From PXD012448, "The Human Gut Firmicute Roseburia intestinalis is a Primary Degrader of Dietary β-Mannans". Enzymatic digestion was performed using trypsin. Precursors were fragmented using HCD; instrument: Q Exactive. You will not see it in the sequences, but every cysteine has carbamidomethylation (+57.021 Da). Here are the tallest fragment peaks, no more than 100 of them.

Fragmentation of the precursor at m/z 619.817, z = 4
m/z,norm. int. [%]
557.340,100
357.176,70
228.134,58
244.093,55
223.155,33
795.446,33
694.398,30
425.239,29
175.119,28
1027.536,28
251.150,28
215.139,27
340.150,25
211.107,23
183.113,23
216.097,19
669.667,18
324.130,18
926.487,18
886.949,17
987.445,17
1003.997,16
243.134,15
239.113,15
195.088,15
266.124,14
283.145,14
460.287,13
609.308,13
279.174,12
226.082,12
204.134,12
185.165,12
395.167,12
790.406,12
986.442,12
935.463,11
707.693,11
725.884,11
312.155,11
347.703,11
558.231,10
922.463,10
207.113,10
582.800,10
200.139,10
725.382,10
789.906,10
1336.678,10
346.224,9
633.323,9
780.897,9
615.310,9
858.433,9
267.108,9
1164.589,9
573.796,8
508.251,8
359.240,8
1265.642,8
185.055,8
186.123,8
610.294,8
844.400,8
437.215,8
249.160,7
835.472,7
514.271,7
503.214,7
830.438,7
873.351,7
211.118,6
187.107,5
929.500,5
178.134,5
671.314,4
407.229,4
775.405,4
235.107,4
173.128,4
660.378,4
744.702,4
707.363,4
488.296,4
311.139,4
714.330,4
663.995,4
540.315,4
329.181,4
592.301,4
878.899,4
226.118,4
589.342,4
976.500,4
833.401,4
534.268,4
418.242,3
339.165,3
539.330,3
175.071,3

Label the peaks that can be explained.
y1 +R	175.119
y3 +IA	359.240
y4 +T	460.287
y5 +P	557.340
y5++	279.174
y6 +H	694.398
y6++	347.703
y7 +T	795.446
y8 +M	926.487
y9 +T	1027.536
y9++	514.271
y10 +H	1164.589
y10++	582.800
y11 +T	1265.642
y12 +A	1336.678
y13++ +I	725.382
y14++ +E	789.906
y15++ +H	858.433
y16++ +G	886.949
y17++ +A	922.463
y17+++	615.310
y18++ +Y	1003.997
y18+++	669.667
y19+++ +L	707.363
b2 +IN	228.134
b3 +E	357.176
b5 +LY	633.323
y5-H2O	539.330
y5-NH3	540.315
y10-H2O++	573.796
y14-H2O++	780.897
b2-NH3	211.107
b3-H2O	339.165
b3-NH3	340.150
a2	200.139
a3	329.181
internal GH	195.088
internal YA-CO	207.113
internal TH-CO	211.118
internal TI	215.139
internal NE-CO	216.097
internal NE-H2O	226.082
internal YA	235.107
internal TH	239.113
internal EL	243.134
internal NE	244.093
internal AGH	266.124
internal HE	267.108
internal GHE	324.130
internal AGHE	395.167
internal GHEI	437.215
y13++ iso1	725.884
y14++ iso1	790.406

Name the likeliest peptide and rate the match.
INELYAGHEIATHTMTHPTIAR (almost certain, 99%)

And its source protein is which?
Polysaccharide deacetylase (RIL182_03185, C7G735), residues 64 to 85.

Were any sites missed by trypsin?
None were missed.

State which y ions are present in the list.
y1, y3, y4, y5, y6, y7, y8, y9, y10, y11, y12, y13, y14, y15, y16, y17, y18 and y19.

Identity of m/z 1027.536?
The peak at m/z 1027.536 is assigned to y9, which represents the last 9 residues (TMTHPTIAR), charge 1+.